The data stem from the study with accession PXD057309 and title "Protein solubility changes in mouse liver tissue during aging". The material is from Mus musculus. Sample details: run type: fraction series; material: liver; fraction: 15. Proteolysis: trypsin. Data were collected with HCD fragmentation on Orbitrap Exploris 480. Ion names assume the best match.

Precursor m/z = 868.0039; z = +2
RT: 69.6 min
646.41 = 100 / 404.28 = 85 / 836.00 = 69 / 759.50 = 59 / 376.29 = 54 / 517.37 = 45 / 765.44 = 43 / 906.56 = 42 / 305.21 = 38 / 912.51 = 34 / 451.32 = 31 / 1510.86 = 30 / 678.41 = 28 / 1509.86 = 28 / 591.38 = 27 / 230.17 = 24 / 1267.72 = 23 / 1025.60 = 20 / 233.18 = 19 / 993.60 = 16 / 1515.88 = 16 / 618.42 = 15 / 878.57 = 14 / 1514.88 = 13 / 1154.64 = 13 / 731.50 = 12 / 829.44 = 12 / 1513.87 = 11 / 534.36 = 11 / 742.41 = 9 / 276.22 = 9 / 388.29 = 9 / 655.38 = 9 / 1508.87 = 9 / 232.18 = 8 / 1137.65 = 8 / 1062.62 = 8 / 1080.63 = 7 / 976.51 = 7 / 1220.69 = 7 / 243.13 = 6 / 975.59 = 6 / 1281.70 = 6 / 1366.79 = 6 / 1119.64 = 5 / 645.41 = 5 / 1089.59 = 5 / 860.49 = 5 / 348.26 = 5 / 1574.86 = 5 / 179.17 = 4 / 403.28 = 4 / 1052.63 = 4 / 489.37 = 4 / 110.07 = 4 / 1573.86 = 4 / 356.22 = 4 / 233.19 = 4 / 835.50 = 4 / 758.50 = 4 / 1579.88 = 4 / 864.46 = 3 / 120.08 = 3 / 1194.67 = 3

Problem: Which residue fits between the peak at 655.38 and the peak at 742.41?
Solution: Gap 87.03: serine (S), residue mass 87.03.

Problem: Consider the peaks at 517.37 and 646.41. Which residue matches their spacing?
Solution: Difference 129.04, in line with glutamate (E) (residue mass 129.04).

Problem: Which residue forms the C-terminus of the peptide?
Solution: That is lysine (K).

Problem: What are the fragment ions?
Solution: imm. F at 120.08 | LE internal at 243.13 | intact tag at 305.21 | LEL internal at 356.22 | a1 at 376.29 | b1 at 404.28 | y1 at 451.32 | a2 at 489.37 | b2 at 517.37 | y2-CH4SO at 534.36 | y3-CH4SO at 591.38 | a3 at 618.42 | b3 at 646.41 | y3 at 655.38 | y4-CH4SO at 678.41 | a4 at 731.50 | y4 at 742.41 | b4 at 759.50 | y5-CH4SO at 765.44 | y5 at 829.44 | prec-CH4SO(2+) at 836.00 | a5 at 878.57 | b5 at 906.56 | y6-CH4SO at 912.51 | b6-H2O at 975.59 | y6 at 976.51 | b6 at 993.60 | y7-CH4SO at 1025.60 | a7 at 1052.63 | b7-H2O at 1062.62 | b7 at 1080.63 | y7 at 1089.59 | b8-H2O at 1119.64 | b8 at 1137.65 | y8-CH4SO at 1154.64 | b9-CH4SO at 1220.69 | y9-CH4SO at 1267.72

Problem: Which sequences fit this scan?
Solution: (+304.21)-VLELFSSGM(+15.99)K(+304.21)
How sure: 0.99
Close rivals: -

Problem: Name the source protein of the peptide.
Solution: N-acetyltransferase family 8 member 2 (Nat8f2, Q8CHQ9), residues 17 to 26.

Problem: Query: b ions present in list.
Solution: b1, b2, b3, b4, b5, b6, b7 and b8.